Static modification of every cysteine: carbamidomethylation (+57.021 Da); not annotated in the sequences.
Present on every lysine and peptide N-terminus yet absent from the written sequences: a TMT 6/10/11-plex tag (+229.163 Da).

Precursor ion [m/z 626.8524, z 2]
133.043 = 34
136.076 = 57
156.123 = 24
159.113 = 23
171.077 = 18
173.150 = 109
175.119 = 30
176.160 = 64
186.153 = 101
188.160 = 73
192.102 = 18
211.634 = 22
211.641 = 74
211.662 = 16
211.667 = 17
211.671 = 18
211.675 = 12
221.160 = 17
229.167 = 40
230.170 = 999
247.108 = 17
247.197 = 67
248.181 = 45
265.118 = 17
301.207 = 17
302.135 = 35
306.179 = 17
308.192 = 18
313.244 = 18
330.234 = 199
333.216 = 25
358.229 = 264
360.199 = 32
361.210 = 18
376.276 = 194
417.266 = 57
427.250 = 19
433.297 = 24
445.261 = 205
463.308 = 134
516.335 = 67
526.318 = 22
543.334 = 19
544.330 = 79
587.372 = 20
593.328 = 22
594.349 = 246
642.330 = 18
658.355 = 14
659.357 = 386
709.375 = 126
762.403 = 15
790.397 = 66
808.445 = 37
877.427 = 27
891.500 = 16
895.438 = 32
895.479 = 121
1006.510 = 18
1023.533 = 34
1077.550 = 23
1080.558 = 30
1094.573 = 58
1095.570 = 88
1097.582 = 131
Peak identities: 376.276 y1 +K; 463.308 y2 +S; 594.349 y3 +M; 709.375 y4 +D; 808.445 y5 +V; 895.479 y6 +S; 358.229 b1 +Q; 445.261 b2 +S; 544.330 b3 +V; 659.357 b4 +D; 790.397 b5 +M; 877.427 b6 +S; 427.250 b2-H2O; 526.318 b3-H2O; 642.330 b4-NH3; 330.234 a1; 417.266 a2; 516.335 a3; 762.403 a5; 302.135 internal SVD; 230.170 intact tag
Best candidate: QSVDMSK (almost certain, 99%)
Modified residues: only the fixed ones
Elemental formula: C47[13C]8H95N11[15N]2O17S
Precursor mass error: +0.3 ppm
Matched intensity: 68%

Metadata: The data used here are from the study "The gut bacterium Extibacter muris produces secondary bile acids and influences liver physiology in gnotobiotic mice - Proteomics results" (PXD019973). Sample source (organism): Mus musculus. Conditions of this sample: material: liver. The peptides result from digestion with trypsin. Instrument = Q Exactive HF.